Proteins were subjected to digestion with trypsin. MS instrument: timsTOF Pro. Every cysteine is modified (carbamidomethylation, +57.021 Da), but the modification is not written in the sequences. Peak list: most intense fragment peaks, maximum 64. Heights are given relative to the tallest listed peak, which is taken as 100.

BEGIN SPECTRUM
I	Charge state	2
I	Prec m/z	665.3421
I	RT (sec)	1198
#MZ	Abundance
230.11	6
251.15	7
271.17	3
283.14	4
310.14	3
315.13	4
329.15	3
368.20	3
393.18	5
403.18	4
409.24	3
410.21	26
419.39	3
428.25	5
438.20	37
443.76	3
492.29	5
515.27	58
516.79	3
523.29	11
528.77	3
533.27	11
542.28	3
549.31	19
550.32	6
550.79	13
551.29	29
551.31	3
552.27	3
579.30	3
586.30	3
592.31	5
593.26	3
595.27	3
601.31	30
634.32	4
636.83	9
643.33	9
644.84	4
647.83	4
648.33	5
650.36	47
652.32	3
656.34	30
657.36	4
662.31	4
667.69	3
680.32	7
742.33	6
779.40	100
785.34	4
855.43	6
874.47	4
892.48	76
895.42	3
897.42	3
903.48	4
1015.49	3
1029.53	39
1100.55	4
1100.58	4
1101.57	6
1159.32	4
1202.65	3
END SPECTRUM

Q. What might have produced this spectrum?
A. GATAHLETGGFIR
Probability: 0.99

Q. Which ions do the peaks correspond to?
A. y5 = 549.31 | y6 = 650.36 | y7 = 779.40 | y8 = 892.48 | y9 = 1029.53 | y9++ = 515.27 | y10 = 1100.58 | y10++ = 550.79 | y11++ = 601.31 | y12++ = 636.83 | b3 = 230.11 | b5 = 438.20 | b6 = 551.29 | b7 = 680.32 | b10 = 895.42 | y2-NH3 = 271.17 | y8-H2O = 874.47 | y10-NH3++ = 542.28 | y11-H2O++ = 592.31 | b4-H2O = 283.14 | b6-H2O = 533.27 | b7-H2O = 662.31 | a5 = 410.21 | a6 = 523.29 | parent-H2O++ = 656.34 | int HL = 251.15